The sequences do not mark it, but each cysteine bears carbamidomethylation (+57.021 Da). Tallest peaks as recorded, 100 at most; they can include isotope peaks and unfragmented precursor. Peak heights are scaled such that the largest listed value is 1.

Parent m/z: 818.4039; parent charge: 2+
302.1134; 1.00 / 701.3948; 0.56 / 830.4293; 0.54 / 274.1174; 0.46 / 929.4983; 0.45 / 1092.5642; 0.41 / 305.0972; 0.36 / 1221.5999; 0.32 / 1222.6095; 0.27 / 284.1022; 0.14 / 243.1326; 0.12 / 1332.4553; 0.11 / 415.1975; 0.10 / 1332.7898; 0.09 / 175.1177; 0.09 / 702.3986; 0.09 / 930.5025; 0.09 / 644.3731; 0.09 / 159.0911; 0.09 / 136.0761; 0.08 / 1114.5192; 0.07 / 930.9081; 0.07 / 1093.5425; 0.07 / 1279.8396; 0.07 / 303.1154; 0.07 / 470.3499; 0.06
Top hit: DWIEYVEGPLSATR (99%)
Formula: C74H110N18O24 | Theoretical neutral mass: 1634.7940 Da | Precursor error: -0.5 ppm | Explained intensity: 85% | Cleavages seen: 8 of 13 | From protein: Uncharacterized protein (SMACR_06020, A0A8S8ZFK3) | Residues: 795-808 | Taxon: Sordaria macrospora | Residues the ladder does not order: D1-W2, P9-T13
Peaks accounted for: Imm-Y (136.0761), Imm-W (159.0911), y(1) (175.1177), int IE (243.1326), a(2) (274.1174), b(2)-18 (284.1022), b(2) (302.1134), b(2) 13C (303.1154), b(3) (415.1975), y(6) (644.3731), y(7) (701.3948), y(7) 13C (702.3986), y(8) (830.4293), y(9) (929.4983), y(9) 13C (930.5025), y(10) (1092.5642), y(11) (1221.5999), y(11) 13C (1222.6095)

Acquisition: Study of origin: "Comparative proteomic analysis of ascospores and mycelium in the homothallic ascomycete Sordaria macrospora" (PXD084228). Material from Sordaria macrospora was analysed. Experimental condition: genotype: wild type; medium: SWG medium. Protease: trypsin. Spectra were recorded on Q Exactive HF using HCD fragmentation.